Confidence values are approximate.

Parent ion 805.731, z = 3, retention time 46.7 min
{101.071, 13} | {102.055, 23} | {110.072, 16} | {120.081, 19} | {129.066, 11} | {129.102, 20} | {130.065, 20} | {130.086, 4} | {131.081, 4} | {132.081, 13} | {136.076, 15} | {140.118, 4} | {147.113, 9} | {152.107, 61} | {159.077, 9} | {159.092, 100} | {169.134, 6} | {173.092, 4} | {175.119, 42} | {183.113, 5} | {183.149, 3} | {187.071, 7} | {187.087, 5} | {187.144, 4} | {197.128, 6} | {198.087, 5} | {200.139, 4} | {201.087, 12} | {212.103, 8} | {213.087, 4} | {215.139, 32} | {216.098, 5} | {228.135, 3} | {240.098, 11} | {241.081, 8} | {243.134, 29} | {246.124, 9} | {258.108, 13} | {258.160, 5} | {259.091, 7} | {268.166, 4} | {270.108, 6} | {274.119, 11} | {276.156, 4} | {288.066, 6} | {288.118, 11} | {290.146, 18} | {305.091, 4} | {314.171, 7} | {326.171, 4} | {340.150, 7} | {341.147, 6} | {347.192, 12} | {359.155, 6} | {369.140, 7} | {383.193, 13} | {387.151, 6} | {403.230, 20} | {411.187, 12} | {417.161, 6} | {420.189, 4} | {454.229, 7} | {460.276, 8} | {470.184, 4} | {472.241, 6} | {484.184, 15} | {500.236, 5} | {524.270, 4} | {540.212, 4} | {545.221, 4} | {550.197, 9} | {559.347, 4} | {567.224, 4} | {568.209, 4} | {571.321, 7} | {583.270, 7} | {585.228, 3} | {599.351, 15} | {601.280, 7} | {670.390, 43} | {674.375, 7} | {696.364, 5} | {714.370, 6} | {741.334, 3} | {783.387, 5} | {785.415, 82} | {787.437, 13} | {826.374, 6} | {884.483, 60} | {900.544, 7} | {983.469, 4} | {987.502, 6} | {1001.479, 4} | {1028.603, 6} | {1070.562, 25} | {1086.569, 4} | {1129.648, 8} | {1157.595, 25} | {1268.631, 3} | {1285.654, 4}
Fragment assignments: 159.092: imm W | 785.415: y6 | 884.483: y7 | 670.390: y5 | 175.119: y1 | 215.139: a2 | 243.134: b2 | 1070.562: y8 | 1157.595: y9 | 102.055: imm E | 403.230: y3 | 290.146: y2 | 599.351: y4 | 258.108: int. EQ | 383.193: int. DAK[+68.0262] | 101.071: imm Q | 201.087: int. EA | 274.119: int. SW | 129.066: int. AG | 240.098: int. EQ-H2O | 288.118: int. GET | 246.124: int. SW-CO | 159.077: int. SA | 241.081: int. EE-H2O | 314.171: b3 | 259.091: int. EE | 369.140: int. EEQ-H2O | 583.270: b6-H2O | 187.071: int. GE | 601.280: b6 | 387.151: int. EEQ | 714.370: b7 | 417.161: int. SAEE | 270.108: int. GET-H2O | 359.155: int. AGET | 472.241: a5 | 198.087: int. QS-H2O | 216.098: int. QS | 500.236: b5 | 783.387: b8-H2O | 1001.479: b10 | 1285.654: y10 | 268.166: int. AK[+68.0262] | 173.092: int. EA-CO | 983.469: b10-H2O | 131.081: int. SA-CO | 1268.631: y10-NH3
Best hit: LEAGETLSAEEQSWVDAK[+68.0262]LDR (99%)
Mods: crotonylation on K18 | Theoretical neutral mass: 2414.1601 Da | Backbone bonds with an ion: 16 of 20 | Protein's organism: Escherichia coli | Neutral mass: 2414.171 Da

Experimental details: Organism(s): Escherichia coli. Recorded for this sample: material: whole-cell protein; genotype: wild type; extract: crotonyl-lysine peptide enrichment. Protease used: trypsin. Instrument: Q Exactive; fragmentation: HCD.